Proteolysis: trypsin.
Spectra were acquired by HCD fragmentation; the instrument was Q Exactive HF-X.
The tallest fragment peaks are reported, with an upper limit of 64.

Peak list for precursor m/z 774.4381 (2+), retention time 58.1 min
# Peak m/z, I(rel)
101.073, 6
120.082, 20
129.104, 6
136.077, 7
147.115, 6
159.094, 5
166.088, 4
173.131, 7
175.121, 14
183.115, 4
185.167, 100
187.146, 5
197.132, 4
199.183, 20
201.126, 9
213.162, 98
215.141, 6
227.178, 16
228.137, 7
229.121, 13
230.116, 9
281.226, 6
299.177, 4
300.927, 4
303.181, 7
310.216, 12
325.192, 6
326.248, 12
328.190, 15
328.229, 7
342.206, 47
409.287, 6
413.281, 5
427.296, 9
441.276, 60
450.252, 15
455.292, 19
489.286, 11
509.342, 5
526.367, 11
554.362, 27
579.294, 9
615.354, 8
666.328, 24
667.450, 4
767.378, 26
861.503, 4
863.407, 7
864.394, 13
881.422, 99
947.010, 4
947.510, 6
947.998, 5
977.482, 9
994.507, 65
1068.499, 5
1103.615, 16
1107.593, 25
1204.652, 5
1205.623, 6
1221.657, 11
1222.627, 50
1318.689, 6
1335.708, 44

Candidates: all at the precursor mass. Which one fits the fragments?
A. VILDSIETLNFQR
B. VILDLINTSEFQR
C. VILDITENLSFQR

Answer: B
Totals of matched b and y ions: 9 for A, 16 for B and 11 for C.

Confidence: very strong, 99%
Marked peaks: y1 at 175.121; y2 at 303.181; y3 at 450.252; y4 at 579.294; y5 at 666.328; y6 at 767.378; y7 at 881.422; y8 at 994.507; y9 at 1107.593; y10 at 1222.627; y11 at 1335.708; b2 at 213.162; b3 at 326.248; b4 at 441.276; b5 at 554.362; b6 at 667.450; y7-H2O at 863.407; y7-NH3 at 864.394; y8-NH3 at 977.482; y11-NH3 at 1318.689; a2 at 185.167; a4 at 413.281; a5 at 526.367; internal-IL-CO at 199.183; internal-LD-CO at 201.126; internal-IL at 227.178; internal-IN at 228.137; internal-LD at 229.121; internal-ILD at 342.206; internal-ILDL at 455.292; imm Q at 101.073; imm F at 120.082